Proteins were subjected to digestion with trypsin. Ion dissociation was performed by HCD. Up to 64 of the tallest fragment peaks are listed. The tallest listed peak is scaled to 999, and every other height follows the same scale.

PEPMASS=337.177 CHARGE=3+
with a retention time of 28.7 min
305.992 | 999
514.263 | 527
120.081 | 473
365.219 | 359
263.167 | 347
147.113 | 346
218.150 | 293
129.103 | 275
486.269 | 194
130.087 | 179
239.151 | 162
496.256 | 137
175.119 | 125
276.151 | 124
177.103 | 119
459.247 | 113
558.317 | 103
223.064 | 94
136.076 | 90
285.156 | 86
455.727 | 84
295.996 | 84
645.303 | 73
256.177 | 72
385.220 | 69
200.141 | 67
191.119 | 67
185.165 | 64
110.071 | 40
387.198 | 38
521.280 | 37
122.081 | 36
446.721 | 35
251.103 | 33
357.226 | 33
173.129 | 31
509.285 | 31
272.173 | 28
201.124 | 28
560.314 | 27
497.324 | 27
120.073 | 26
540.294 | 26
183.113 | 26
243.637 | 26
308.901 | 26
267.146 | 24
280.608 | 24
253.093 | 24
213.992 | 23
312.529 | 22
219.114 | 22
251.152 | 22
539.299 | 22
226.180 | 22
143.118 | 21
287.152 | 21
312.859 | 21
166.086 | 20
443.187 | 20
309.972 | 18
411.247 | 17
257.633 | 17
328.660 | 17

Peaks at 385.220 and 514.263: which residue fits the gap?
They sit 129.043 apart, and that matches glutamate (E) (residue mass 129.043).

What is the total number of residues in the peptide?
Residue count: 8.

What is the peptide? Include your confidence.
{"VREEMFAK": "firm, 99%"}

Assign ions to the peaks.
{"120.081": "imm F", "129.103": "y1-H2O", "130.087": "y1-NH3", "147.113": "y1", "183.113": "y3 2+", "191.119": "FA-CO internal", "200.141": "y2-H2O", "201.124": "y2-NH3", "218.150": "y2", "219.114": "FA internal", "239.151": "b2-NH3", "256.177": "b2", "257.633": "b4 2+", "357.226": "a3", "365.219": "y3", "385.220": "b3", "446.721": "y7-H2O 2+", "455.727": "y7 2+", "486.269": "a4", "496.256": "y4", "514.263": "b4", "645.303": "b5"}